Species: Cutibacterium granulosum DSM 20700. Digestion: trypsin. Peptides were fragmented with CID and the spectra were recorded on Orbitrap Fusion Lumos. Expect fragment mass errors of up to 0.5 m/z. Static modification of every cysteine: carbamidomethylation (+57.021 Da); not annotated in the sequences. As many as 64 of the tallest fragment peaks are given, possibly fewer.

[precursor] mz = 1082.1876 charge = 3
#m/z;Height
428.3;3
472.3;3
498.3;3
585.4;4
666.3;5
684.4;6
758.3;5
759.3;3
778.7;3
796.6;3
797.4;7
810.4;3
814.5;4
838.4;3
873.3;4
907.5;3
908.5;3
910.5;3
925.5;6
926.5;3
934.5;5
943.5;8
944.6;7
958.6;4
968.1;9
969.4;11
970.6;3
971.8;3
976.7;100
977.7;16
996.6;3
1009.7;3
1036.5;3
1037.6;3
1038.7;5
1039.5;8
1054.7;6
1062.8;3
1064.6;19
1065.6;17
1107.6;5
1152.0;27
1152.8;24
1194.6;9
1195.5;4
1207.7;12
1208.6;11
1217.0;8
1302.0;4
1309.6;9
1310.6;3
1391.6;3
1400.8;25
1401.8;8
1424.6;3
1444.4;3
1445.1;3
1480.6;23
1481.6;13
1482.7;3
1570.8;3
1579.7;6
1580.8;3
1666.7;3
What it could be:
* SISASPTGLEPGASPTTAGAANVPTPDGHDAQGGR - 60%
Neutral mass: 3243.541 Da
Fragment annotation: 1152.0 is y25++, 1207.7 is y12, 1208.6 is y12 M+1, 943.5 is b10, 797.4 is y8, 925.5 is b10-H2O, 814.5 is b9, 926.5 is b10-H2O M+1, 428.3 is b5-H2O, 810.4 is y17++